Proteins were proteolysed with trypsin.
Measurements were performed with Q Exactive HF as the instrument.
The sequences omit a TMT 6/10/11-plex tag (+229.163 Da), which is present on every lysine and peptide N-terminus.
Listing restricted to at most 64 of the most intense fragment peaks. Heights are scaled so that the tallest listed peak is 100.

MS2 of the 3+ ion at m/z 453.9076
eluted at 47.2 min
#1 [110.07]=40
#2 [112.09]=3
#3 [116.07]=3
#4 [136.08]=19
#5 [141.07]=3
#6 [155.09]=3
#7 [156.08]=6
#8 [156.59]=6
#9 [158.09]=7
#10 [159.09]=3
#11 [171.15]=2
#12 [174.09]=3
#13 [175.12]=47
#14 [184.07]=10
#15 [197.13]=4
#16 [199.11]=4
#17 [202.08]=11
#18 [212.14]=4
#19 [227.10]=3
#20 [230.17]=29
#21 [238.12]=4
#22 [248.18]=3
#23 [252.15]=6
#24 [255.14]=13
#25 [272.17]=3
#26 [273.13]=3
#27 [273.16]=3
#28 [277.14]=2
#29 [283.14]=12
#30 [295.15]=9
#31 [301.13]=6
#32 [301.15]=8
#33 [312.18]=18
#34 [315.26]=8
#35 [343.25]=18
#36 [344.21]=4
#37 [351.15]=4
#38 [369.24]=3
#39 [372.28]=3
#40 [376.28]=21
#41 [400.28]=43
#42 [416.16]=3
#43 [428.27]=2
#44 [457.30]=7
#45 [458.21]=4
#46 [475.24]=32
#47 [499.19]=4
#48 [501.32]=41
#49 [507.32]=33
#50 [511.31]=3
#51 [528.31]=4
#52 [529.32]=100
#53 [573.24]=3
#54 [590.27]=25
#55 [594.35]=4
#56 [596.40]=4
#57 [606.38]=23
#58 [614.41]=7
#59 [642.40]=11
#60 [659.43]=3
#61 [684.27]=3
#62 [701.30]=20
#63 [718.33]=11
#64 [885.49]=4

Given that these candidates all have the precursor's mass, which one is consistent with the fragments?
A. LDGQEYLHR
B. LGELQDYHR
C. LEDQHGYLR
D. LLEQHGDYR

B, namely LGELQDYHR.

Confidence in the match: very high
Peak labels:
175.12 y1+
312.18 y2+
156.59 y2++
475.24 y3+
238.12 y3++
590.27 y4+
718.33 y5+
343.25 b1+
400.28 b2+
529.32 b3+
642.40 b4+
885.49 b6+
158.09 y1-NH3+
295.15 y2-NH3+
458.21 y3-NH3+
573.24 y4-NH3+
701.30 y5-NH3+
351.15 y5-NH3++
511.31 b3-H2O+
315.26 a1+
372.28 a2+
501.32 a3+
614.41 a4+
273.13 int(YH-CO)
301.13 int(YH)
416.16 int(DYH)
110.07 imm H
112.09 imm R-NH3
136.08 imm Y
230.17 whole tag